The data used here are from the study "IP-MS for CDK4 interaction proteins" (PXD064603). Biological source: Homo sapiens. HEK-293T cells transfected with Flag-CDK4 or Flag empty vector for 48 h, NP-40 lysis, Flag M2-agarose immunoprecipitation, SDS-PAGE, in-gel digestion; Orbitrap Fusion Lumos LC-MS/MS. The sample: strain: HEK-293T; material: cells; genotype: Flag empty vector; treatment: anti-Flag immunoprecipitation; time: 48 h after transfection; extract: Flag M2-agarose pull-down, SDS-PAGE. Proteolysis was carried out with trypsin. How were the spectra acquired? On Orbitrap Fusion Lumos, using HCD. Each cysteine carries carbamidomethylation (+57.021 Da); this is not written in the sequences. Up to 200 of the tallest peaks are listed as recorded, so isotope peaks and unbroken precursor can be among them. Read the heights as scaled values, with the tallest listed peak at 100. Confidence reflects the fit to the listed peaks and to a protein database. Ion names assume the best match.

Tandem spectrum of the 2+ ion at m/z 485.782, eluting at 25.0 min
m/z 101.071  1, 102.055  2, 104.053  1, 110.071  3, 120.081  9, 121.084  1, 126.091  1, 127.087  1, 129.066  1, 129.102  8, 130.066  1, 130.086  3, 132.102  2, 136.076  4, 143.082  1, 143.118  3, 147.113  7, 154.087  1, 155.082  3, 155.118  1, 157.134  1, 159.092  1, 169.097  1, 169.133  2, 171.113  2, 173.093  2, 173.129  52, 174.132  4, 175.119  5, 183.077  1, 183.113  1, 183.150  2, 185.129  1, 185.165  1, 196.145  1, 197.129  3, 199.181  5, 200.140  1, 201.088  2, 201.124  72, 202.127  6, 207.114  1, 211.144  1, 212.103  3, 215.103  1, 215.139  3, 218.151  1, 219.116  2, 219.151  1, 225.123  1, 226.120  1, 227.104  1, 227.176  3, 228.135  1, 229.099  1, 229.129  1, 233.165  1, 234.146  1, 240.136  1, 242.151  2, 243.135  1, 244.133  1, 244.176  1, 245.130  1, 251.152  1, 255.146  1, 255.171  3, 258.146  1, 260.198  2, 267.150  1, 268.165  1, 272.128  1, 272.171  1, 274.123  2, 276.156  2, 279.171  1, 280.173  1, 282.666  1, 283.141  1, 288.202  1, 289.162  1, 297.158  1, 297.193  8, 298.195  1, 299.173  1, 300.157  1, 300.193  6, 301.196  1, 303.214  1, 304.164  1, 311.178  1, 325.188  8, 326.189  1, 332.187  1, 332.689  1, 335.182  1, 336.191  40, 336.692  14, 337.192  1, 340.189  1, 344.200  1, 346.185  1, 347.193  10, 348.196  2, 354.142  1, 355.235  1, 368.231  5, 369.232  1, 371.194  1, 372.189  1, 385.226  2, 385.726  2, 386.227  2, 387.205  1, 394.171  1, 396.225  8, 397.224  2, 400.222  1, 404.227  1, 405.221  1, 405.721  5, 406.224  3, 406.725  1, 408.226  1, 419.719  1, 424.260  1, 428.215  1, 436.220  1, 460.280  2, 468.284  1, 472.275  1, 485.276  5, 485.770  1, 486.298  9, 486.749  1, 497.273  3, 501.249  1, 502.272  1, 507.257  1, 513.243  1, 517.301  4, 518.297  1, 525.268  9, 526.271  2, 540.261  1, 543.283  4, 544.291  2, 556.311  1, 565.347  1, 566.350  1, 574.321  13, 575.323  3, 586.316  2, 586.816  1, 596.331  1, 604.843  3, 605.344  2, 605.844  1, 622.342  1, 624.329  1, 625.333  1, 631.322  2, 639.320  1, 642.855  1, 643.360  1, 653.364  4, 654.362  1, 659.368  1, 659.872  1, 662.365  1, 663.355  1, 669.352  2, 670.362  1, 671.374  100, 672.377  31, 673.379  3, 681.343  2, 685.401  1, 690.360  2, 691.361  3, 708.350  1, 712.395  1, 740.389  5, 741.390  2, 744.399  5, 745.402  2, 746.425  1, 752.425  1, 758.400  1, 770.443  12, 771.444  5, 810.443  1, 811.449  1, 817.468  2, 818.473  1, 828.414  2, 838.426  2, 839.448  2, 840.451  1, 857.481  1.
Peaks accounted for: 671.374 y7, 201.124 b2, 173.129 a2, 336.191 y7 2+, 672.377 y7 isotope, 336.692 y7 2+ isotope, 574.321 y6, 770.443 y8, 347.193 y3, 525.268 internal PGGIAE, 396.225 internal PGGIA, 129.102 y1-H2O, 325.188 internal PGGI, 147.113 y1, 202.127 b2 isotope, 300.193 b3, 771.444 y8 isotope, 517.301 y5, 174.132 a2 isotope, 653.364 y7-H2O, 212.103 internal PGG, 143.118 internal GI-CO, 130.086 y1-NH3, 575.323 y6 isotope, 155.082 internal PG, 197.129 internal VP, 673.379 y7 2nd isotope, 526.271 internal PGGIAE isotope, 385.726 y8 2+, 201.088 internal AE, 171.113 internal GI, 276.156 y2, 242.151 internal GIA, 169.133 internal VP-CO, 173.093 internal AE-CO, 348.196 y3 isotope, 386.227 y8 2+ isotope, 102.055 imm. E, 460.280 y4, 183.077 internal AE-H2O, 654.362 y7-H2O isotope, 752.425 y8-H2O, 337.192 y7 2+ 2nd isotope, 127.087 internal PG-CO, 183.113 b2-H2O, 258.146 y2-H2O, 326.189 internal PGGI isotope, 299.173 internal GGIA, 228.135 internal GGI, 301.196 b3 isotope, 556.311 y6-H2O, 185.129 internal IA, 157.134 internal IA-CO, 371.194 internal GIAE
Top hit: SLVPGGIAEK 99%
Modified residues: none; Formula: C43H75N11O14; Monoisotopic mass: 969.5495 Da; Share of listed intensity explained: 67%; Cleavages seen: 8 of 9; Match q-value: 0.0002; Protein's organism: Homo sapiens; Neutral mass: 969.549 Da